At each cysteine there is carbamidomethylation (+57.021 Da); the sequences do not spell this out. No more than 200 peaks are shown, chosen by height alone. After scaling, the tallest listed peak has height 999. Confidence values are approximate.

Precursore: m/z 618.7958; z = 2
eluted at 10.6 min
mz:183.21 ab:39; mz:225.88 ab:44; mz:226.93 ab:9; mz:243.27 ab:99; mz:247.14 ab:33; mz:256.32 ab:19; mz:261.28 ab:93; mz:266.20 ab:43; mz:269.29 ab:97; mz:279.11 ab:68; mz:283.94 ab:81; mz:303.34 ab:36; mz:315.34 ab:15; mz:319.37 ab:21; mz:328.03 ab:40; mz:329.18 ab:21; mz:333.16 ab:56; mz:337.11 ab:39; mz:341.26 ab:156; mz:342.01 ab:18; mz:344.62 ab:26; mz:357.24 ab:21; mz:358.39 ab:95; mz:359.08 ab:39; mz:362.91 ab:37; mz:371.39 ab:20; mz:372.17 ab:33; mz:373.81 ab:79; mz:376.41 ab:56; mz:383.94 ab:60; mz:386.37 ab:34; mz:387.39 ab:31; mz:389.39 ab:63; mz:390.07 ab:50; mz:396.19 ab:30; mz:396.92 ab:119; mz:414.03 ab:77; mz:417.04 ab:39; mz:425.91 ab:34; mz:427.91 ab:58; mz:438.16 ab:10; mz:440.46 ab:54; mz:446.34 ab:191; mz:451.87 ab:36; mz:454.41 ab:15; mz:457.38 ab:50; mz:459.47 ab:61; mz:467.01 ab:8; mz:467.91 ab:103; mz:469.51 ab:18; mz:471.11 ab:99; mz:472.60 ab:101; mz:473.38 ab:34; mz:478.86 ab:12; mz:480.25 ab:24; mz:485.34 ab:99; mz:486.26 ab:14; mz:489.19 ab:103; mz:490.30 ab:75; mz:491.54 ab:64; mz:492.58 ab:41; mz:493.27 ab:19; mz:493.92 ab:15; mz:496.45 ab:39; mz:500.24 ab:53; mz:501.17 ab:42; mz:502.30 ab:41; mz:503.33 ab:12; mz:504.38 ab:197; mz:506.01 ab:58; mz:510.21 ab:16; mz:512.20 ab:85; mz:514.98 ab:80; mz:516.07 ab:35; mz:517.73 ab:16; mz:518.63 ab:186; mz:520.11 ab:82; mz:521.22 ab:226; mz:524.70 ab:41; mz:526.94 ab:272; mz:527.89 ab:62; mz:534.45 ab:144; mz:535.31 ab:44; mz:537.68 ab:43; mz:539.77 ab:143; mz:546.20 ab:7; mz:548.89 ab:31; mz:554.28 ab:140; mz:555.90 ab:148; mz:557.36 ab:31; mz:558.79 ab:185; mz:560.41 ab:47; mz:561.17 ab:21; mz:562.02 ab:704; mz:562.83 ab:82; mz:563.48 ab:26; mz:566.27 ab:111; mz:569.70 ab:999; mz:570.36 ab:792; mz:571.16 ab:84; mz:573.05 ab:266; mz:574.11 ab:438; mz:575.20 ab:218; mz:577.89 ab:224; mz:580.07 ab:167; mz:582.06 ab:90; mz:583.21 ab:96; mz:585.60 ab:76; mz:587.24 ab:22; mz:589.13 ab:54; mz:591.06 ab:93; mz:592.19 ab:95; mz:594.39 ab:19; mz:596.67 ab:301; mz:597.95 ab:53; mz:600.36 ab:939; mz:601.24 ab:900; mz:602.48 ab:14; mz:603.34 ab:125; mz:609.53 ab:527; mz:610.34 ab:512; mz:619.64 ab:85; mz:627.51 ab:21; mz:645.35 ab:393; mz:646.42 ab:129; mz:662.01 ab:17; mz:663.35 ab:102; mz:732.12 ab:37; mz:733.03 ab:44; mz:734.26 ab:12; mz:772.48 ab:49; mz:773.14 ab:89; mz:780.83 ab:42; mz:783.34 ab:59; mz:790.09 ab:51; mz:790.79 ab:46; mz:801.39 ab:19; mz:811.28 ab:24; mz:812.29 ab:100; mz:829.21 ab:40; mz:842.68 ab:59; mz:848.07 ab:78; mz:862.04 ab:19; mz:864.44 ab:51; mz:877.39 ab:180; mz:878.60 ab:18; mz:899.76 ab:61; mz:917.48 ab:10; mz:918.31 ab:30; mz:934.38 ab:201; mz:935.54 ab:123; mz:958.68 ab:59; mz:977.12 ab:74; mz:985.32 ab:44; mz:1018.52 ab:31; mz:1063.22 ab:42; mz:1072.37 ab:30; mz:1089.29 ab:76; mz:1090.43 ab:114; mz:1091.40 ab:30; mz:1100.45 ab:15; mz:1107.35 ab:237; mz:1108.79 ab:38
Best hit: (+43.01)-ASTGSQASDKNK
Probability correct: 0.75
Observed mass: 1235.577 Da
Ions assigned: 261.28 y2, 467.91 y9(2+), 504.38 y4, 562.02 y11(2+), 591.06 y5, 609.53 precursor-H2O(2+), 877.39 y8, 934.38 y9, 935.54 y9 iso1, 1072.37 b11-H2O, 1090.43 b11, 1091.40 b11 iso1

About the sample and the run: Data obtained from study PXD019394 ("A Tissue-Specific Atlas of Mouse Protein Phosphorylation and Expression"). Taxon: Mus musculus. Sample conditions: run type: fraction series; material: testis; extract: phosphopeptides, SCX-IMAC enrichment; fraction: 8. The protein sample was treated with trypsin for digestion. Recorded with CID fragmentation (instrument: LTQ Orbitrap). Fragments were measured at unit resolution, so match them within 0.5 m/z.